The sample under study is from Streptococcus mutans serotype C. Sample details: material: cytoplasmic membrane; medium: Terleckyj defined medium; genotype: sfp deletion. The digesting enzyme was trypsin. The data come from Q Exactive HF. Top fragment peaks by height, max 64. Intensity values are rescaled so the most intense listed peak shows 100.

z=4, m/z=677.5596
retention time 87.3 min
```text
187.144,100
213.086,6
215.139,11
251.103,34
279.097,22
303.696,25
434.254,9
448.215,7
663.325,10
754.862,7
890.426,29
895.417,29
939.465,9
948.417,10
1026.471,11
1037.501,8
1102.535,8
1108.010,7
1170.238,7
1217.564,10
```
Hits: {"TLDYYGVEEEYKDYYLNDMKR": 0.99}
PTMs: none
Elemental formula: C122H175N27O41S
Calculated mass: 2706.2159 Da
Share of listed intensity explained: 69%
Cleavages seen: 10 of 20
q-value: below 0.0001
Protein: Alpha/beta superfamily hydrolase (SMU_1337c, Q8DTK0)
Residues: 143-163
Protein's organism: Streptococcus mutans
Residues whose order the peaks leave open: T1-L2, D3-Y4, G6-V7, Y11-K12, Y15-L16, N17-D18, M19-R21
Fragment annotation: 187.144 [a2], 215.139 [b2], 251.103 [internal-DY-CO], 279.097 [internal-DY], 434.254 [y3], 663.325 [y5], 754.862 [y11^2], 939.465 [y7], 948.417 [y14^2], 1026.471 [y16^2], 1102.535 [y8], 1108.010 [y17^2], 1217.564 [y9]